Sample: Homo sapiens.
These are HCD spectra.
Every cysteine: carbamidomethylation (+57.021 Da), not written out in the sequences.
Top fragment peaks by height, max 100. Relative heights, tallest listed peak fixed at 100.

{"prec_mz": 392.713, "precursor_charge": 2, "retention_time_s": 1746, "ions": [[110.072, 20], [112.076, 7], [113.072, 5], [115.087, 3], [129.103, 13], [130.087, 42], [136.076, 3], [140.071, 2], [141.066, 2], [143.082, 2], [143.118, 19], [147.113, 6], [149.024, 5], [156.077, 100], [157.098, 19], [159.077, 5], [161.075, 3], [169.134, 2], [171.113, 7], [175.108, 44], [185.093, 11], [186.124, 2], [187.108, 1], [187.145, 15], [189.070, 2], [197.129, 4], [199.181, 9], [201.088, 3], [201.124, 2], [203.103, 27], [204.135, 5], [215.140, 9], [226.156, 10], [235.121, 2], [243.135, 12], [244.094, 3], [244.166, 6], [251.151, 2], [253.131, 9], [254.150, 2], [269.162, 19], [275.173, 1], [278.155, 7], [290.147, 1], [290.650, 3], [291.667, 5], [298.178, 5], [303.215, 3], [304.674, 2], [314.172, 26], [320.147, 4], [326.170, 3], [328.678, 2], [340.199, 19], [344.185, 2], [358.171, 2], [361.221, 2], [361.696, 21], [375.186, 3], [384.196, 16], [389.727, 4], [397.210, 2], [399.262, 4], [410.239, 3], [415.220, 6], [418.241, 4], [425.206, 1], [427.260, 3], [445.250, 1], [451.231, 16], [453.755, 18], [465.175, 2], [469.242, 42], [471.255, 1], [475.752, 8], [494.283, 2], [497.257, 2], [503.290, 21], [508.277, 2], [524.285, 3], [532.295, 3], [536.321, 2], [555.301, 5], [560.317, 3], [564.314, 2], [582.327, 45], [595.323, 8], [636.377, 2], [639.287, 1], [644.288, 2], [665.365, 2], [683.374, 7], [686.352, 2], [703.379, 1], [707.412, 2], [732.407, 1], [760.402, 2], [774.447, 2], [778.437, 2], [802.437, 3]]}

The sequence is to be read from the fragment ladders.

Precursor: m/z 392.713; charge: 2+; neutral mass: 783.411 Da.

Series: y; read from: C-terminus; start: water plus a proton (19.018):
y1 156.077: +137.059 = H
y2 269.162: +113.085 = L/I
y3 340.199: +71.037 = A
y4 469.242: +129.043 = E
y5 582.327: +113.085 = L/I
y6 683.374: +101.047 = T
Between the last y ion and the whole peptide (MH+): 101.04 = T

The sequence assigned to this spectrum is TTIEAIH, and its computed mass is 783.413 Da. These steps cannot tell L from I.

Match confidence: 0.99
Identified fragments: 156.077 (y1) | 269.162 (y2) | 340.199 (y3) | 469.242 (y4) | 582.327 (y5) | 291.667 (y5++) | 683.374 (y6) | 203.103 (b2) | 251.151 (y2-H2O) | 451.231 (y4-H2O) | 564.314 (y5-H2O) | 665.365 (y6-H2O) | 185.093 (b2-H2O) | 298.178 (b3-H2O) | 175.108 (a2) | 187.145 (int. TI-CO) | 197.129 (int. TI-H2O) | 201.088 (int. EA) | 215.140 (int. TI) | 243.135 (int. IE) | 314.172 (int. IEA) | 326.170 (int. TIE-H2O) | 344.185 (int. TIE) | 415.220 (int. TIEA) | 427.260 (int. IEAI) | 110.072 (imm H)